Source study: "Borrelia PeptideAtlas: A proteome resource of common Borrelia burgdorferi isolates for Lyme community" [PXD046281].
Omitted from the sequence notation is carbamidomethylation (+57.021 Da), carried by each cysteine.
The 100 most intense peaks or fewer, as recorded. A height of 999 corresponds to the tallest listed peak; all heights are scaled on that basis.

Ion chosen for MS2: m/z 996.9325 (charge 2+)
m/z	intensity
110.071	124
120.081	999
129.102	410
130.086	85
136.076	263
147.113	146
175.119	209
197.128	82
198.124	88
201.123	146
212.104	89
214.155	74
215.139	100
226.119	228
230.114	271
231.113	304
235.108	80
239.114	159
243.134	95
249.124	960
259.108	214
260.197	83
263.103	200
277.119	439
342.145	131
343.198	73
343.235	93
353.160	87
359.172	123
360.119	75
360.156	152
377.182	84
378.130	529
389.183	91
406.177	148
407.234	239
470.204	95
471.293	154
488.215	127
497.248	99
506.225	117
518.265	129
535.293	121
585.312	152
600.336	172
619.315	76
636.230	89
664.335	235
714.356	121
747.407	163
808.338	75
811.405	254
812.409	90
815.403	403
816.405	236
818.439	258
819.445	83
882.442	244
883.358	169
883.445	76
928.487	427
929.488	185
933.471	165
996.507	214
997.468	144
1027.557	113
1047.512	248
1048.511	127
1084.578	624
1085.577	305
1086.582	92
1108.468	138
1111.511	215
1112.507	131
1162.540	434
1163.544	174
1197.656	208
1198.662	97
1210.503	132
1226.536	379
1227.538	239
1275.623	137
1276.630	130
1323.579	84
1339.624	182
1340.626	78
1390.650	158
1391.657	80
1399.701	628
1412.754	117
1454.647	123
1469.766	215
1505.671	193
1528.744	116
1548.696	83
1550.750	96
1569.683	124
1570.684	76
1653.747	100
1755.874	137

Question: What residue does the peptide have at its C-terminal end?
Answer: Lysine, written K.

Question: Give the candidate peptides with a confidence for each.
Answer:
- EFFDDLDNDAFEQM(+15.99)IK - near certain, 99%

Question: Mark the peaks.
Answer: 147.113 [y1], 260.197 [y2], 407.234 [y3], 535.293 [y4], 664.335 [y5], 811.405 [y6], 882.442 [y7], 1111.511 [y9], 1226.536 [y10], 1339.624 [y11], 1454.647 [y12], 1569.683 [y13], 277.119 [b2], 129.102 [y1-H2O], 130.086 [y1-NH3], 343.235 [y3-CH4SO], 471.293 [y4-CH4SO], 518.265 [y4-NH3], 600.336 [y5-CH4SO], 747.407 [y6-CH4SO], 818.439 [y7-CH4SO], 933.471 [y8-CH4SO], 1047.512 [y9-CH4SO], 1162.540 [y10-CH4SO], 1275.623 [y11-CH4SO], 1390.650 [y12-CH4SO], 1505.671 [y13-CH4SO], 259.108 [b2-H2O], 406.177 [b3-H2O], 636.230 [b5-H2O], 249.124 [a2], 378.130 [internal FDD], 389.183 [internal QM(+15.99)I], 120.081 [immonium F], 812.409 [y6 13C], 819.445 [y7-CH4SO 13C], 883.445 [y7 13C], 1048.511 [y9-CH4SO 13C], 1112.507 [y9 13C], 1163.544 [y10-CH4SO 13C], 1227.538 [y10 13C], 1276.630 [y11-CH4SO 13C], 1340.626 [y11 13C], 1391.657 [y12-CH4SO 13C], 1570.684 [y13 13C]

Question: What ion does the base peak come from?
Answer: Ion: immonium F. m/z: 120.081. Corresponds to the immonium ion of phenylalanine.

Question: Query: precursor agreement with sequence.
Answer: +2.3 ppm, based on a calculated m/z of 996.9302.

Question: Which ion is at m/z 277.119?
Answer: What appears at m/z 277.119 is b2, namely the first 2 residues (EF), charge 1+.